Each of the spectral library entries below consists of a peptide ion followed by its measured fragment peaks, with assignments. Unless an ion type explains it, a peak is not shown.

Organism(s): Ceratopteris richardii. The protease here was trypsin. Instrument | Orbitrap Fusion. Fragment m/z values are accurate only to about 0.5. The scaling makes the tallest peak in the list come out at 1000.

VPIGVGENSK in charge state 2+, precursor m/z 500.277
169.2[26] (a(2))
197.1[44] (b(2))
310.3[42] (b(3))
367.2[47] (b(4))
402.4[71] (y(8)^2+)
438.3[27] (a(5))
450.9[1000] (y(9)^2+)
466.3[86] (b(5))
477.3[23] (y(4))
534.2[155] (y(5))
535.3[34] (y(5) isotope)
633.3[56] (y(6))
652.4[22] (b(7))
690.3[339] (y(7))
691.3[112] (y(7) isotope)
749.4[29] (b(8)-NH3)
803.5[220] (y(8))
804.5[73] (y(8) isotope)
900.5[63] (y(9))
901.5[29] (y(9) isotope)
Probability: 0.99

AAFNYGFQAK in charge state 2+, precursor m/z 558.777
404.2[119] (b(4))
487.8[1000] (y(8)^2+)
532.2[100] (y(5)-H2O)
549.7[483] (precursor-H2O^2+)
567.3[102] (b(5))
713.4[309] (y(6))
714.3[136] (y(6) isotope)
827.3[398] (y(7))
828.4[161] (y(7) isotope)
974.5[165] (y(8))
975.5[129] (y(8) isotope)
Probability: 0.99